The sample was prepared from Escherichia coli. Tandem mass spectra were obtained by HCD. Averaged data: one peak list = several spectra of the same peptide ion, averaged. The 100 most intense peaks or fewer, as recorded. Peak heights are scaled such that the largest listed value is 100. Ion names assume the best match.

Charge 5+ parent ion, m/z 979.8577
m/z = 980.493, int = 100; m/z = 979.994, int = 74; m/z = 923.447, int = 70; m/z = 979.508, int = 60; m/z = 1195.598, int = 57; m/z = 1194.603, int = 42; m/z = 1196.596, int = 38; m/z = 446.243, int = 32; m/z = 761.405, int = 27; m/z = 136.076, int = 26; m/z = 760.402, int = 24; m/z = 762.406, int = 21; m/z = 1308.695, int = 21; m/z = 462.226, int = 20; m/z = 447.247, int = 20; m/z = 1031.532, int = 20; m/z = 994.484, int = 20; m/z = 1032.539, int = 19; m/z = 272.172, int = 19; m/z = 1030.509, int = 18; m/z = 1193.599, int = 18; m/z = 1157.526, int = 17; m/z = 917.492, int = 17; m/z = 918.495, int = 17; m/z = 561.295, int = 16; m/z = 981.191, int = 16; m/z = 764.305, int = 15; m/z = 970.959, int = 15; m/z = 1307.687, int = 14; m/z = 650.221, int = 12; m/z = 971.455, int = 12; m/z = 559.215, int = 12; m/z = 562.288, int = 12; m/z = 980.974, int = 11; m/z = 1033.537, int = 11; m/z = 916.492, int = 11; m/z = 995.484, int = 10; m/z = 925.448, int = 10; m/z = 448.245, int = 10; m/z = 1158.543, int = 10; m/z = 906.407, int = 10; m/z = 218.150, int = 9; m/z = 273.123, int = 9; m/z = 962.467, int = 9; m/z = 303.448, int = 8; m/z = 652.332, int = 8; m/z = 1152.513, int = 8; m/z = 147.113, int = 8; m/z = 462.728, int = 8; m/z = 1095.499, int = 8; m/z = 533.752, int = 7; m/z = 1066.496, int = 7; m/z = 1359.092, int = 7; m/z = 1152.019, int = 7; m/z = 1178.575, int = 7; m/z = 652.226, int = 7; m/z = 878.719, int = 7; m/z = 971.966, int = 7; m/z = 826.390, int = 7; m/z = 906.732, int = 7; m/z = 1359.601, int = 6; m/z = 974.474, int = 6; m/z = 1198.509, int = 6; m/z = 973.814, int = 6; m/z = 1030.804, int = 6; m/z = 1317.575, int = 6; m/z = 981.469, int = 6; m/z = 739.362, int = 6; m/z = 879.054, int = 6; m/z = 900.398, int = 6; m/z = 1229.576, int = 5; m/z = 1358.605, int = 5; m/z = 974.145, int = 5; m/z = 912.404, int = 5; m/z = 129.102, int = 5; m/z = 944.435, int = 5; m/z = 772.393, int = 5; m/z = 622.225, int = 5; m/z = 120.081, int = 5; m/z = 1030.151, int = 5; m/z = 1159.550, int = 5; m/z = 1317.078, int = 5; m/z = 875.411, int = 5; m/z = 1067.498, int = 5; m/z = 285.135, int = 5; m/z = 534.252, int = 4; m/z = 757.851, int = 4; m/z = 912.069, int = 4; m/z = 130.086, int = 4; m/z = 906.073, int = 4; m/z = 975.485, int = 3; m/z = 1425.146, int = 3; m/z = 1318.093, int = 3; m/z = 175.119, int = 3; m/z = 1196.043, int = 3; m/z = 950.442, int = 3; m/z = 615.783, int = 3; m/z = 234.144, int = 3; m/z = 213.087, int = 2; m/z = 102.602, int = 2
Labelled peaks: y1 +K 147.113 | y2 +S 234.144 | y6 652.332 | y7 +S 739.362 | y8 +S 826.390 | y9 +P 923.447 | y9++ 462.226 | y10 +A 994.484 | y30+++ 1095.499 | y43^5 950.442 | b2 +FH 285.135 | b9 1066.496 | b9++ 533.752 | b13++ 757.851 | b20++ 1152.019 | b23++ +SNE 1317.078 | b24+++ +T 912.069 | b27+++ +LQL 1030.151 | y1-H2O 129.102 | y1-NH3 130.086 | y9-NH3 906.407 | b24-H2O++ 1358.605 | immonium F 120.081 | immonium Y 136.076 | y9++ isotope 462.728 | b9++ isotope 534.252 | b24+++ isotope 912.404 | y10 isotope 995.484 | b9 isotope 1067.498 | b20++ isotope 1152.513 | b23++ isotope 1317.575 | b23++ 2nd isotope 1318.093 | b24-H2O++ isotope 1359.092 | b24-H2O++ 2nd isotope 1359.601
Candidate: FHHISTDEVYGDLPHPDEVNSNETLQLFTETTAYAPSSPYSASK 90%
PTMs: none
Bond coverage: 16 of 43
Residues whose order the peaks leave open: H3-V9, Y10-L13, H15-N20, S21-E23, L25-L27, F28-Y34, P39-A42